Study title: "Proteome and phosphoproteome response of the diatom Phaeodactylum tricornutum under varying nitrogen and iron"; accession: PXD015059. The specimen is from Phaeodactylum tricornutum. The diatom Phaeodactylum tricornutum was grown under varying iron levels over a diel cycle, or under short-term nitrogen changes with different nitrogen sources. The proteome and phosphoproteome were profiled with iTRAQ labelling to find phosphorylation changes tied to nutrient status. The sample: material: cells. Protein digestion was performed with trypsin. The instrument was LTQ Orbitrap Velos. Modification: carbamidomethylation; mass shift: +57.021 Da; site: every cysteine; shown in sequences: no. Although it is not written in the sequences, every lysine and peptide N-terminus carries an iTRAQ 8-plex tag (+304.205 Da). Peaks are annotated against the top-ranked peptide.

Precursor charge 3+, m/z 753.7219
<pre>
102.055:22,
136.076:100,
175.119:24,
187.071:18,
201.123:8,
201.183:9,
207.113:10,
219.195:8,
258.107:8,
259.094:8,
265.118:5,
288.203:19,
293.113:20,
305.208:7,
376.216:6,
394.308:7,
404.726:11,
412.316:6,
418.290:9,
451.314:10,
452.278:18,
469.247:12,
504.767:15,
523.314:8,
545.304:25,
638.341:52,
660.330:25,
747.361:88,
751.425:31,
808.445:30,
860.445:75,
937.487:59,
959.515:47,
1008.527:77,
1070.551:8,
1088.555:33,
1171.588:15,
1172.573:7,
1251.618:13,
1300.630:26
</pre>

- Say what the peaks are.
  y1 at 175.119, y2 at 288.203, y4 at 545.304, y5 at 660.330, y6 at 747.361, y7 at 860.445, y8 at 959.515, y9 at 1088.555, y10 at 1251.618, b1 at 452.278, b2 at 523.314, b3 at 638.341, b4 at 751.425, b5 at 808.445, b6 at 937.487, b7 at 1008.527, b8 at 1171.588, b9 at 1300.630, y9-H2O at 1070.551, internal AD at 187.071, internal LS at 201.123, internal QE at 258.107, internal YE-CO at 265.118, internal YE at 293.113, immonium E at 102.055, immonium Y at 136.076

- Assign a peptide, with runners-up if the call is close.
  FADIGEAYEVLSDQELR
Probability: 0.99

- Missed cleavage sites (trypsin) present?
  Count: 0.